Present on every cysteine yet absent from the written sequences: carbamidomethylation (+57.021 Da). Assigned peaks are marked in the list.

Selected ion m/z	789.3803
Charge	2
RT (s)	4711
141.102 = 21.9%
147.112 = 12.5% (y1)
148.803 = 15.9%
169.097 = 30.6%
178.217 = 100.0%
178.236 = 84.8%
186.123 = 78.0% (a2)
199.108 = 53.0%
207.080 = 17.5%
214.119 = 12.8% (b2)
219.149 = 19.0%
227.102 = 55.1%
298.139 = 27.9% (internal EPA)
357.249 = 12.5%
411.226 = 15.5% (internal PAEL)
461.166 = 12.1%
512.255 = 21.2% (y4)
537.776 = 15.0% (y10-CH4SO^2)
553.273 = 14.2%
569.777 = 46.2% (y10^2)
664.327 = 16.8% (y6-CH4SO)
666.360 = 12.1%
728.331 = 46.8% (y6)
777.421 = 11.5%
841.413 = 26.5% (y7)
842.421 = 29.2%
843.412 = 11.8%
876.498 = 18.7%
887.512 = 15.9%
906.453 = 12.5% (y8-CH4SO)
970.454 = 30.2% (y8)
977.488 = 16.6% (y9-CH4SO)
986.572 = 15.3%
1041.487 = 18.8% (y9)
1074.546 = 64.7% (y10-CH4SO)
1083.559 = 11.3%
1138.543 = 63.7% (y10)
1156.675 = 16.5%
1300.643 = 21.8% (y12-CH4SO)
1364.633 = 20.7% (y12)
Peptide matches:
  NVPEPAELSEFM(ox)AK	99%
Modifications: oxidation on M12; Calculated mass: 1576.7443 Da; Cleavages seen: 8 of 13; Neutral mass: 1576.746 Da

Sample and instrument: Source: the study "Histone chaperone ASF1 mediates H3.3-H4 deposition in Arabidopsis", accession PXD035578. The biological material was derived from Arabidopsis thaliana. Sample conditions: strain: Col-0; method: IP-MS, 140 min gradient, Orbitrap. Proteolysis was carried out with trypsin. Dissociation method: HCD.